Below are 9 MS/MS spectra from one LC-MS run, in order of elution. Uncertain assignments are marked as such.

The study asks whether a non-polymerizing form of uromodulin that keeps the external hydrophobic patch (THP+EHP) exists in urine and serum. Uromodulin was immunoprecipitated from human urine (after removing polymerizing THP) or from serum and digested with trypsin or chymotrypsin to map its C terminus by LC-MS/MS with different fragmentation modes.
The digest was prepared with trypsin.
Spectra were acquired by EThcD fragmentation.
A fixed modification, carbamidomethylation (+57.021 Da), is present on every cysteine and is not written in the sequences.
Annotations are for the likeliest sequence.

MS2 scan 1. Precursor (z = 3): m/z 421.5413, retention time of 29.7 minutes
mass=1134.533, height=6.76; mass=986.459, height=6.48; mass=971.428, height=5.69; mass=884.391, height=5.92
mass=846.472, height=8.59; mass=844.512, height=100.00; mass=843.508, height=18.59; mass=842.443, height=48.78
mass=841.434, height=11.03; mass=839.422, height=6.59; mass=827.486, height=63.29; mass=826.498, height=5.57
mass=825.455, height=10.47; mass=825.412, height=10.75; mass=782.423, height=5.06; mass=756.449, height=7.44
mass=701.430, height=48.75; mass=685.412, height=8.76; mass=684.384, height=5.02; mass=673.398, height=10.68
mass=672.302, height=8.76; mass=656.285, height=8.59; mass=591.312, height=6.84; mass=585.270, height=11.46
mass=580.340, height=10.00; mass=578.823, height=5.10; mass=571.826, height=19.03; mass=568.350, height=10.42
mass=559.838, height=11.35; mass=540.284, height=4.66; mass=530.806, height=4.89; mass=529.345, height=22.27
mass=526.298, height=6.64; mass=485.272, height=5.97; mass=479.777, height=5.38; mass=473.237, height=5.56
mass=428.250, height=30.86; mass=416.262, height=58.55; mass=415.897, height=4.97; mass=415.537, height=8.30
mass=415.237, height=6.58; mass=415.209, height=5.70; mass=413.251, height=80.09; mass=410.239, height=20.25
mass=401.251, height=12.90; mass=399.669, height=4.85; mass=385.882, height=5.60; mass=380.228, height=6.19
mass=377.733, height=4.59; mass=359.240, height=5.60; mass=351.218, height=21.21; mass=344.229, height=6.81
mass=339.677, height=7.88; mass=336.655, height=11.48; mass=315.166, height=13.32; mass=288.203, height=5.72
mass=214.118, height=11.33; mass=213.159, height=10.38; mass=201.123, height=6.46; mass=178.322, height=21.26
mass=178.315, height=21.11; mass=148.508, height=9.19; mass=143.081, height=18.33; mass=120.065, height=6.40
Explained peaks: [(585.270, "y5"), (672.302, "y6 +S"), (336.655, "y6++"), (656.285, "z6"), (884.391, "z8 +DI"), (971.428, "z9 +S"), (591.312, "b5"), (339.677, "b6++ +S"), (380.228, "c3 +FKS"), (839.422, "c8"), (986.459, "c9 +M(ox)"), (415.537, "precursor-H2O+++")]
Sequences that fit:
1. FKSDISGSM(ox)FK (confidence 90%)
Calculated monoisotopic mass: 1261.6013 Da | Observed mass: 1261.602 Da

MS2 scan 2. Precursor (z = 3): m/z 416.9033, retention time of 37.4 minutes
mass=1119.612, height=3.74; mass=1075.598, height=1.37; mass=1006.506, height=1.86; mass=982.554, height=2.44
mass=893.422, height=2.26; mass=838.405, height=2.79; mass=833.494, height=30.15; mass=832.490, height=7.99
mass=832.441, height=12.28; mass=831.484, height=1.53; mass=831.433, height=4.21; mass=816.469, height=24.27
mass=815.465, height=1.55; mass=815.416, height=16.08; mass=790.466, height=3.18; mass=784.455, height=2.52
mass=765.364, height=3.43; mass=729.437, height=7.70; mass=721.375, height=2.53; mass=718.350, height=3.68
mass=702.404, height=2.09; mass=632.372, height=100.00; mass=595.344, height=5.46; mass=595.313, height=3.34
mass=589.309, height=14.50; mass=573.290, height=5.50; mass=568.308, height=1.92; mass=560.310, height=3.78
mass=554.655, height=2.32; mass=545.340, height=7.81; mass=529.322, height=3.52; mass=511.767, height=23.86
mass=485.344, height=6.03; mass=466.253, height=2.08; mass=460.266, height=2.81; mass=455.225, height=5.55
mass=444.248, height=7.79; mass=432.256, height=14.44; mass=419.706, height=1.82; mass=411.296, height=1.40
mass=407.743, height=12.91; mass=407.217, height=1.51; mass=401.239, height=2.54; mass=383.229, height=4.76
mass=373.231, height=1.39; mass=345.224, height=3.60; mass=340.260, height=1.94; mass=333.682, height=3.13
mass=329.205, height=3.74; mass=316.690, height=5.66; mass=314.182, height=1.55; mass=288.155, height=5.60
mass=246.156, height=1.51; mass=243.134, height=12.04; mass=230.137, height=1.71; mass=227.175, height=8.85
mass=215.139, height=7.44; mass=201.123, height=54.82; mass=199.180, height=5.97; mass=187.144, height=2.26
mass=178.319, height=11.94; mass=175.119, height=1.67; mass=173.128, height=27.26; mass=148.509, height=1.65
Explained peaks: [(333.682, "y6++"), (838.405, "y8 +GD"), (419.706, "y8++"), (455.225, "y9++ +A"), (511.767, "y10++ +L"), (568.308, "y11++ +L"), (466.253, "z4"), (765.364, "z7 +DPS"), (893.422, "z9 +AG"), (1006.506, "z10 +L"), (227.175, "b2 +LL"), (340.260, "b3 +L"), (411.296, "b4 +A"), (485.344, "c5"), (784.455, "c8 +DPS"), (982.554, "c10 +TP"), (1119.612, "c11 +H"), (560.310, "c11++"), (199.180, "a2")]
Sequences that fit:
1. LLLAGDPSTPHK (confidence 99%)
Calculated monoisotopic mass: 1247.6874 Da | Observed mass: 1247.688 Da

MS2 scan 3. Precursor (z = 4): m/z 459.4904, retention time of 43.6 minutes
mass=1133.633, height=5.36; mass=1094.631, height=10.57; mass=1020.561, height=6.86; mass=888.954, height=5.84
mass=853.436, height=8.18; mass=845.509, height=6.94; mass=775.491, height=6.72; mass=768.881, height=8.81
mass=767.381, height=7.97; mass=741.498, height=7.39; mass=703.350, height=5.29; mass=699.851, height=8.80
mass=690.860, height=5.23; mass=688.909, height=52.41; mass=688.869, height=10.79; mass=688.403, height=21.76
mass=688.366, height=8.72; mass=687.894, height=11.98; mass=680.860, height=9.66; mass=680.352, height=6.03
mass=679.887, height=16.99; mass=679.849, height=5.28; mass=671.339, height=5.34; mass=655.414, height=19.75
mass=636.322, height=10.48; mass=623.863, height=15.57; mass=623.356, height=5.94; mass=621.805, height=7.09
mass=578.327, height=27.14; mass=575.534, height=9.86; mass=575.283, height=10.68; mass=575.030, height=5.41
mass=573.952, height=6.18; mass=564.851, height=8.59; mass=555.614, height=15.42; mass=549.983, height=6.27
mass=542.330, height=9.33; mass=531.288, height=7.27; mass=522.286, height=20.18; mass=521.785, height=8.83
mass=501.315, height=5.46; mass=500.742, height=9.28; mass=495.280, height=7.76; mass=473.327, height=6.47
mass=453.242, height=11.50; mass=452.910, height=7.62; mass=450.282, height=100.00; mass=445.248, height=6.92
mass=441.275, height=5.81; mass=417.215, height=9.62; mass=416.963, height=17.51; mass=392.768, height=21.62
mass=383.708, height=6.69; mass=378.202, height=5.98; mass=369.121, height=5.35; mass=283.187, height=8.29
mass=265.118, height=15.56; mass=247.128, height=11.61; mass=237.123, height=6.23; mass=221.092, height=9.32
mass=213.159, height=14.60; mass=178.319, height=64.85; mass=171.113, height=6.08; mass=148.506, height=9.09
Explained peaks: [(555.614, "y14+++"), (416.963, "y14++++"), (495.280, "z5"), (171.113, "b2 +GL"), (500.742, "c8++"), (621.805, "c10++ +EI"), (671.339, "c11++ +V"), (699.851, "c12++ +G"), (853.436, "c15++ +HAV"), (417.215, "y14++++ M+1")]
Sequences that fit:
1. GLPFRDCHEIVGHAVK (confidence 90%)
Calculated monoisotopic mass: 1833.9308 Da | Observed mass: 1833.932 Da

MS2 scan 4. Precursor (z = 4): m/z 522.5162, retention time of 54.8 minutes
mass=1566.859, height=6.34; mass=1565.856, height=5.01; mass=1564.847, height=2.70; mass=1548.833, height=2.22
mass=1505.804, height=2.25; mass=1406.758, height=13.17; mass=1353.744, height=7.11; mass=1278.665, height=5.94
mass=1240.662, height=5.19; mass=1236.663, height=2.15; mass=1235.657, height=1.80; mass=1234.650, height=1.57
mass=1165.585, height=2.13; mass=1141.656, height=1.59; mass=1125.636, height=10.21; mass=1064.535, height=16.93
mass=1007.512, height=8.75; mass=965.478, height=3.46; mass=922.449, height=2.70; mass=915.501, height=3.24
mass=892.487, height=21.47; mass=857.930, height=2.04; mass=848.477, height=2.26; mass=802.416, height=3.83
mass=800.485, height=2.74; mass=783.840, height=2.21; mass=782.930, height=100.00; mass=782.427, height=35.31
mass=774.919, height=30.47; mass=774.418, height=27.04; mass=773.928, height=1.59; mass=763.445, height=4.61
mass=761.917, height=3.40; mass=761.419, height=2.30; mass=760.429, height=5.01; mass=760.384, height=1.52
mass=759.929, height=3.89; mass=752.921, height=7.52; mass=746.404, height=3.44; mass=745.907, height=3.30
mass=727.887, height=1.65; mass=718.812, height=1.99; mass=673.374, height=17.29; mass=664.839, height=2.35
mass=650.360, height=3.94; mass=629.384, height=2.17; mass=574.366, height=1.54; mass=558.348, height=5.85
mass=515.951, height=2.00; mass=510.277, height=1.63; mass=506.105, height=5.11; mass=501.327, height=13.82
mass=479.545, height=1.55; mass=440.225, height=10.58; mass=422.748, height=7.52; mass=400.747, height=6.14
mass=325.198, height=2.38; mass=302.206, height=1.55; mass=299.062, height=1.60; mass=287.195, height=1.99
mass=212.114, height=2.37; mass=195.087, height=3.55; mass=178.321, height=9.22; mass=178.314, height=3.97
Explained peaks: [(892.487, "y7"), (664.839, "z11++"), (922.449, "z16++"), (760.384, "c7"), (965.478, "c17++")]
Sequences that fit:
1. INEVTADSVHEIKYDPTR (confidence 90%)
Calculated monoisotopic mass: 2086.0331 Da | Observed mass: 2086.036 Da

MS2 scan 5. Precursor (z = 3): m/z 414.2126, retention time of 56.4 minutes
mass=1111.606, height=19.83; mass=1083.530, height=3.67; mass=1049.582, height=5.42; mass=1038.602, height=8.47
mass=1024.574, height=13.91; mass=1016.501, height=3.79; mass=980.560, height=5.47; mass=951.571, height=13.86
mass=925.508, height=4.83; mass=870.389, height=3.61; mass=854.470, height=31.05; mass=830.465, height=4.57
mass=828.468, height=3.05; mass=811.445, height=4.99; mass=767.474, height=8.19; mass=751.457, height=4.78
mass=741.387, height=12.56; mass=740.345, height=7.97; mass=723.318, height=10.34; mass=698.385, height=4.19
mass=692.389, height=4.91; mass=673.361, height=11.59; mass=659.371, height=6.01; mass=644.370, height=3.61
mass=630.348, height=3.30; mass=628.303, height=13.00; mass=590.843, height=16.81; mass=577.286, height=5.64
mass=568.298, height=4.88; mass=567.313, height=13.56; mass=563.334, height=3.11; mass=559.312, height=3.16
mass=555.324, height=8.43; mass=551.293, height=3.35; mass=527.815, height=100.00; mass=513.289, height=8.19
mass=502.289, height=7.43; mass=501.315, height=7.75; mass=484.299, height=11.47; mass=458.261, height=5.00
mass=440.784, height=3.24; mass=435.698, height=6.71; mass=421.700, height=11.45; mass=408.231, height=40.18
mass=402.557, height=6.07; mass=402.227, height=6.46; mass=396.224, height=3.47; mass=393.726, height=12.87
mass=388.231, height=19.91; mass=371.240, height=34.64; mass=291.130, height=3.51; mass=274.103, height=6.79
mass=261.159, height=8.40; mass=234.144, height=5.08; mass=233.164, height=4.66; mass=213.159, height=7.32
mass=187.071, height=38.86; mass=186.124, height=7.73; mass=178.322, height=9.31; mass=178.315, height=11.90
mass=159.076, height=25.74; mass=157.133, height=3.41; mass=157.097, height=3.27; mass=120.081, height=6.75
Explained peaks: [(371.240, "y3 +PVR"), (186.124, "y3++"), (502.289, "z4"), (559.312, "z5 +G"), (1016.501, "z9"), (577.286, "z10++ +H"), (723.318, "b7"), (870.389, "b8 +F"), (435.698, "b8++"), (568.298, "c5"), (740.345, "c7 +DG"), (1083.530, "c10 +FPV"), (120.081, "immonium F")]
Sequences that fit:
1. AHWVGDGFPVR (confidence 99%)
Calculated monoisotopic mass: 1239.6149 Da | Observed mass: 1239.616 Da

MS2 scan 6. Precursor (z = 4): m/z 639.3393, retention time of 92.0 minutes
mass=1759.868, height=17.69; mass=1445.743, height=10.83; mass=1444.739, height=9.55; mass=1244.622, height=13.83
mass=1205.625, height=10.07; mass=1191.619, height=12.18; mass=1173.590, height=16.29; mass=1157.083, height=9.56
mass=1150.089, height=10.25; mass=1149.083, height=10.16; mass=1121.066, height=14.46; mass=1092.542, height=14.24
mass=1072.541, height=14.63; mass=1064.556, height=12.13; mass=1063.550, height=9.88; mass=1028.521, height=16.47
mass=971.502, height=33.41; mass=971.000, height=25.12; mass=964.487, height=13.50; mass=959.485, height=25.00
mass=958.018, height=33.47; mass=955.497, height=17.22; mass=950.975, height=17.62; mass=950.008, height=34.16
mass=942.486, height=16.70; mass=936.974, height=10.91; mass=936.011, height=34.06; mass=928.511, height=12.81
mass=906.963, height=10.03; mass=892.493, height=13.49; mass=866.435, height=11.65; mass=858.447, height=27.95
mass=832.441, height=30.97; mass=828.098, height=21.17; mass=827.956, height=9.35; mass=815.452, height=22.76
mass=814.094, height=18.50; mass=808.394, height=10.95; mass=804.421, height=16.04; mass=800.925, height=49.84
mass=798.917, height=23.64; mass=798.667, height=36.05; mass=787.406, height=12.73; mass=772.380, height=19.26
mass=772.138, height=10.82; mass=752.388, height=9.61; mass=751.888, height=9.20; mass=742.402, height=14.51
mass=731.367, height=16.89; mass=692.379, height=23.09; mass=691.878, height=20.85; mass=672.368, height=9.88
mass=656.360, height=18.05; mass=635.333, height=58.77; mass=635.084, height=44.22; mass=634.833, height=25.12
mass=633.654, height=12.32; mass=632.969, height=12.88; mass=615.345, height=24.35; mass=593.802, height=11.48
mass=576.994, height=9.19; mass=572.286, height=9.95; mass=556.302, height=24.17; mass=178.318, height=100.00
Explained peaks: [(1157.083, "y21++"), (955.497, "z9"), (556.302, "z10++ +R"), (656.360, "z12++ +TV"), (691.878, "z13++ +A"), (742.402, "z14++ +T"), (942.486, "z17++ +WDV"), (971.000, "z18++ +G"), (1028.521, "z19++ +D"), (1092.542, "z20++ +Q"), (1149.083, "z21++ +L"), (1205.625, "z22++ +L"), (615.345, "c5"), (672.368, "c6 +G"), (858.447, "c7 +W"), (1072.541, "c9 +DV"), (1173.590, "c10 +T"), (1244.622, "c11 +A"), (1444.739, "c13 +TV"), (800.925, "c14++ +R"), (906.963, "c16++ +DP"), (1063.550, "c19++ +NKA"), (1121.066, "c20++ +D"), (634.833, "precursor-H2O++++"), (635.084, "precursor-NH3++++"), (635.333, "precursor-NH3++++ M+1"), (692.379, "z13++ M+1"), (971.502, "z18++ M+1"), (1445.743, "c13 M+1")]
Sequences that fit:
1. QLLQDGWDVTATVRDPNKADALK (confidence 99%)
Calculated monoisotopic mass: 2553.3187 Da | Observed mass: 2553.328 Da

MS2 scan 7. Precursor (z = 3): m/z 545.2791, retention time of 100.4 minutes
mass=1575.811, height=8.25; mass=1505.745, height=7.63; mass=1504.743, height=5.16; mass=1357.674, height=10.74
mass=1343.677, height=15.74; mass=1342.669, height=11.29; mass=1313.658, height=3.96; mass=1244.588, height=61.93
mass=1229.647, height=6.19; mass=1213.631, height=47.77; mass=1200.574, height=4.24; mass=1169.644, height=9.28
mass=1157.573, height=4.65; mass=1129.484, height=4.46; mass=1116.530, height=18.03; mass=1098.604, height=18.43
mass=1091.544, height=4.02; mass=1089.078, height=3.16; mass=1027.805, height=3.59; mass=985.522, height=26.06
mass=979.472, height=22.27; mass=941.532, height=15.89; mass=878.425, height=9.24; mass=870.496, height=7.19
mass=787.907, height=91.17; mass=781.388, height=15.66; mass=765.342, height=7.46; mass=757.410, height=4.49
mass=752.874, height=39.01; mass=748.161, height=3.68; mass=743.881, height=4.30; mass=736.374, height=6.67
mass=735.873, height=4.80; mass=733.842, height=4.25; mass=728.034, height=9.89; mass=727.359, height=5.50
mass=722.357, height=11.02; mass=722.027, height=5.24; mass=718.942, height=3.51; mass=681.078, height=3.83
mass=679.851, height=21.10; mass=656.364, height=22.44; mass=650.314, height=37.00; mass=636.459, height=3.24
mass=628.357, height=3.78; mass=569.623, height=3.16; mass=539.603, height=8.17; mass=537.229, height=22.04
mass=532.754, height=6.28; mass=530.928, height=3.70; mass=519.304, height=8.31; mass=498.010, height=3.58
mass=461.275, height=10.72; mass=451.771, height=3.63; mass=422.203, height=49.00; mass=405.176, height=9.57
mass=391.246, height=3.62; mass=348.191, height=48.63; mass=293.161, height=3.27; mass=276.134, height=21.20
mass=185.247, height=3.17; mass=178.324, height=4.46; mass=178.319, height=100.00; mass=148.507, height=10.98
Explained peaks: [(1229.647, "y10"), (679.851, "y11++ +E"), (743.881, "y12++ +Q"), (391.246, "z3 +LFK"), (519.304, "z4 +Q"), (656.364, "z5 +H"), (757.410, "z6 +T"), (870.496, "z7 +I"), (985.522, "z8 +D"), (1098.604, "z9 +L"), (1213.631, "z10 +D"), (1342.669, "z11 +E"), (735.873, "z12++ +Q"), (276.134, "b2 +FQ"), (405.176, "b3 +E"), (293.161, "c2 +FQ"), (422.203, "c3 +E"), (537.229, "c4 +D"), (650.314, "c5 +L"), (765.342, "c6 +D"), (878.425, "c7 +I"), (979.472, "c8 +T"), (1116.530, "c9 +H"), (1244.588, "c10 +Q"), (1357.674, "c11 +L"), (1504.743, "c12 +F"), (752.874, "c12++"), (1343.677, "z11+H"), (539.603, "precursor-NH3+++"), (736.374, "z12++ M+1"), (1505.745, "c12 M+1")]
Sequences that fit:
1. FQEDLDITHQLFK (confidence 99%)
Calculated monoisotopic mass: 1632.8148 Da | Observed mass: 1632.815 Da

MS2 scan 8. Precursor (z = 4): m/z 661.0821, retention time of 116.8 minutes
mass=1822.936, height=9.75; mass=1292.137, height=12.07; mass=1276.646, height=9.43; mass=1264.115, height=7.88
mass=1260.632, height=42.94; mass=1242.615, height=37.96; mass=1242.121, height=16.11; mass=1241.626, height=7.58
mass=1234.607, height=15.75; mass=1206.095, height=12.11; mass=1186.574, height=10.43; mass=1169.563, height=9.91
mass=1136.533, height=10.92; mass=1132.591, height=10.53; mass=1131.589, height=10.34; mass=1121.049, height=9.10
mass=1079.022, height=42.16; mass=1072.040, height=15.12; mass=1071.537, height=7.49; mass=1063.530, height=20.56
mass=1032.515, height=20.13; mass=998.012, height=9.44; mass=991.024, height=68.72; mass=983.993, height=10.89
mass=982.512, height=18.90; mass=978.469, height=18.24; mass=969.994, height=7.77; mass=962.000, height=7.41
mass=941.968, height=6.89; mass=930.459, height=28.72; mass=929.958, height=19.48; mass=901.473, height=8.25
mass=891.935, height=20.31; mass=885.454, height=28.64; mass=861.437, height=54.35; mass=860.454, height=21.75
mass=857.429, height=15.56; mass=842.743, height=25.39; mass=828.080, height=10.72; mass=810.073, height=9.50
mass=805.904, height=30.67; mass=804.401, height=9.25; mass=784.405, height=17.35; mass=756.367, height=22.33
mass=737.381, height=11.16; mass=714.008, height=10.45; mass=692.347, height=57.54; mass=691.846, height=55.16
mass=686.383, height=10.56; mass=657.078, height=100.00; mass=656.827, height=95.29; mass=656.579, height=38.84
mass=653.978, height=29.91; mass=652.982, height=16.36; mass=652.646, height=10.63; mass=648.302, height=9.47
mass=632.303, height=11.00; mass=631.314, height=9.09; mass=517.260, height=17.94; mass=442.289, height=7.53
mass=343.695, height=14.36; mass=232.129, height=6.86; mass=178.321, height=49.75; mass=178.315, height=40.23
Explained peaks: [(686.383, "y6"), (343.695, "y6++"), (901.473, "y8 +TN"), (1276.646, "y11 +EVF"), (1071.537, "y19++"), (784.405, "z7"), (885.454, "z8 +T"), (1131.589, "z10 +VF"), (1260.632, "z11 +E"), (737.381, "z13++ +RG"), (891.935, "z16++ +DGH"), (998.012, "z18++ +IV"), (1063.530, "z19++ +M"), (1121.049, "z20++ +D"), (1206.095, "z22++ +GI"), (804.401, "z22+++"), (842.743, "z23+++ +D"), (978.469, "b18++"), (652.646, "b18+++"), (714.008, "b20+++ +PS"), (232.129, "c2 +VD"), (517.260, "c5 +GID"), (648.302, "c6 +M"), (860.454, "c8 +IV"), (1169.563, "c11 +DGH"), (691.846, "c13++ +RG"), (756.367, "c14++ +E"), (805.904, "c15++ +V"), (929.958, "c17++ +FT"), (1079.022, "c20++ +NPS"), (1136.533, "c21++ +D"), (1242.615, "c23++ +VL"), (656.579, "precursor-H2O++++"), (656.827, "precursor-NH3++++"), (652.982, "b18+++ M+1"), (657.078, "precursor-NH3++++ M+1"), (692.347, "c13++ M+1"), (930.459, "c17++ M+1"), (1072.040, "y19++ M+1"), (1132.591, "z10 M+1")]
Sequences that fit:
1. VDGIDMIVDGHRGEVFTNPSDVLR (confidence 99%)
Calculated monoisotopic mass: 2640.2966 Da | Observed mass: 2640.299 Da

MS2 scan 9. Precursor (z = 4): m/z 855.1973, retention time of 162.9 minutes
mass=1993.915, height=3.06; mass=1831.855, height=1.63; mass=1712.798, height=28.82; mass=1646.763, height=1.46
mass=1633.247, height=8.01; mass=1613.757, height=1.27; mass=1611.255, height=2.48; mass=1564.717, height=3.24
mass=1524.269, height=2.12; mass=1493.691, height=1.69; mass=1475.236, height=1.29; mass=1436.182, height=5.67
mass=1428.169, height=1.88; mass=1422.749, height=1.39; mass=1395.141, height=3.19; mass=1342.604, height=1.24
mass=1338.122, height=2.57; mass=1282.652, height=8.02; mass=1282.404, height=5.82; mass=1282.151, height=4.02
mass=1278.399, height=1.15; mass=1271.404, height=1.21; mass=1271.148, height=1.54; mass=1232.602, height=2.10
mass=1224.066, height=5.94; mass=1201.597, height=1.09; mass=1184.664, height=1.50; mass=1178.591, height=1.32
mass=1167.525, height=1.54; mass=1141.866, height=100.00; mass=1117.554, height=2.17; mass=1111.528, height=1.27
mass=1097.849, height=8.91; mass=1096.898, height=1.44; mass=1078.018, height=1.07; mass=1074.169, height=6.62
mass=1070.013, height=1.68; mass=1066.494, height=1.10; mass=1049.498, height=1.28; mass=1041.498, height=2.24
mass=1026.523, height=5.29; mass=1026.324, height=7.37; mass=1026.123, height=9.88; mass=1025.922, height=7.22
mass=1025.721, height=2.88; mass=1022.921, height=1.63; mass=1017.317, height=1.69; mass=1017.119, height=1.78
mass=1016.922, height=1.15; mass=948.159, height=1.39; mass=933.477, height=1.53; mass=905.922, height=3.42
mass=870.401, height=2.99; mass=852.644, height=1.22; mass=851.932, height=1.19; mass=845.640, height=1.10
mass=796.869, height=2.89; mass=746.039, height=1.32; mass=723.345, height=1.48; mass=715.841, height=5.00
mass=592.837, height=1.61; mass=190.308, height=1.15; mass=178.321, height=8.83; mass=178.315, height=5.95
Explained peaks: [(1184.664, "y12"), (592.837, "y12++"), (1117.554, "b20++"), (1201.597, "c11"), (1524.269, "c28++"), (1096.898, "c31+++ +ALG")]
Sequences that fit:
1. SDLNEGLRPAMEVWAHVQSLPEPGFAVVALGK (confidence 60%)
Observed mass: 3416.760 Da